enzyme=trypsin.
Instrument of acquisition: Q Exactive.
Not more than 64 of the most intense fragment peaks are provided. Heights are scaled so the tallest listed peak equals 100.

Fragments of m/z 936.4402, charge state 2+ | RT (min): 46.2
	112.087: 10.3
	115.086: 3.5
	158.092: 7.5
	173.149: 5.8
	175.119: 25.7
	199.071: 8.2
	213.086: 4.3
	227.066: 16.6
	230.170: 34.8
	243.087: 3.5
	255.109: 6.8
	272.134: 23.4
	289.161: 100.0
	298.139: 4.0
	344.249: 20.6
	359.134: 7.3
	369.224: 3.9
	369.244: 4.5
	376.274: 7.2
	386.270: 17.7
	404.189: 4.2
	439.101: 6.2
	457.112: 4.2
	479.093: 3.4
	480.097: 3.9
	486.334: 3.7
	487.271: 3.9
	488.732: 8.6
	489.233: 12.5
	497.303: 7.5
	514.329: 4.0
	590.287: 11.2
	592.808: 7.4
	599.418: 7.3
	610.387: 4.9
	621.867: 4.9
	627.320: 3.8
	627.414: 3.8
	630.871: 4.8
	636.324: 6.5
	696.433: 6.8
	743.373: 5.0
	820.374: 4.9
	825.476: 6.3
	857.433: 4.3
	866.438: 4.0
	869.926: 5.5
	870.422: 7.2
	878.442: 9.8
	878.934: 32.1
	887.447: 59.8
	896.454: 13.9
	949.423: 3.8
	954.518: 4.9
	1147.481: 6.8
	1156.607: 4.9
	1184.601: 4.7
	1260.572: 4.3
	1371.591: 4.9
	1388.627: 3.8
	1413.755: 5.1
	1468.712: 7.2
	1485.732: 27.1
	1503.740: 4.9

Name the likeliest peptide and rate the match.
(+229.16)-RQIS(+79.97)EETESVDNR
Certainty: very high

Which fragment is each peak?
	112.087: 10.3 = immonium R-NH3
	115.086: 3.5 = unknown
	158.092: 7.5 = y1-NH3
	173.149: 5.8 = unknown
	175.119: 25.7 = y1
	199.071: 8.2 = unknown
	213.086: 4.3 = unknown
	227.066: 16.6 = unknown
	230.170: 34.8 = intact tag
	243.087: 3.5 = unknown
	255.109: 6.8 = unknown
	272.134: 23.4 = y2-NH3
	289.161: 100.0 = y2
	298.139: 4.0 = unknown
	344.249: 20.6 = unknown
	359.134: 7.3 = unknown
	369.224: 3.9 = unknown
	369.244: 4.5 = unknown
	376.274: 7.2 = unknown
	386.270: 17.7 = b1
	404.189: 4.2 = y3
	439.101: 6.2 = unknown
	457.112: 4.2 = unknown
	479.093: 3.4 = unknown
	480.097: 3.9 = unknown
	486.334: 3.7 = a2
	487.271: 3.9 = unknown
	488.732: 8.6 = unknown
	489.233: 12.5 = unknown
	497.303: 7.5 = b2-NH3
	514.329: 4.0 = b2
	590.287: 11.2 = y5
	592.808: 7.4 = b8-H3PO4^2
	599.418: 7.3 = a3
	610.387: 4.9 = b3-NH3
	621.867: 4.9 = unknown
	627.320: 3.8 = unknown
	627.414: 3.8 = b3
	630.871: 4.8 = unknown
	636.324: 6.5 = b9-H3PO4^2
	696.433: 6.8 = b4-H3PO4
	743.373: 5.0 = b11-H3PO4^2
	820.374: 4.9 = y7
	825.476: 6.3 = b5-H3PO4
	857.433: 4.3 = unknown
	866.438: 4.0 = unknown
	869.926: 5.5 = unknown
	870.422: 7.2 = unknown
	878.442: 9.8 = unknown
	878.934: 32.1 = unknown
	887.447: 59.8 = precursor-H3PO4^2
	896.454: 13.9 = unknown
	949.423: 3.8 = y8
	954.518: 4.9 = b6-H3PO4
	1147.481: 6.8 = y10-H3PO4
	1156.607: 4.9 = unknown
	1184.601: 4.7 = b8-H3PO4
	1260.572: 4.3 = y11-H3PO4
	1371.591: 4.9 = unknown
	1388.627: 3.8 = y12-H3PO4
	1413.755: 5.1 = unknown
	1468.712: 7.2 = unknown
	1485.732: 27.1 = b11-H3PO4
	1503.740: 4.9 = unknown

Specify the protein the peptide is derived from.
E3 ubiquitin-protein ligase NEDD4 (NEDD4, P46934), residues 667 to 679.

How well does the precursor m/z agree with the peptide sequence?
theoretical_mz=936.4385; error=+1.8 ppm.

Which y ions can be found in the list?
y1, y2, y3, y5, y7 and y8.

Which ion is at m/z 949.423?
m/z 949.423 is y8: the last 8 residues (ETESVDNR), charge 1+.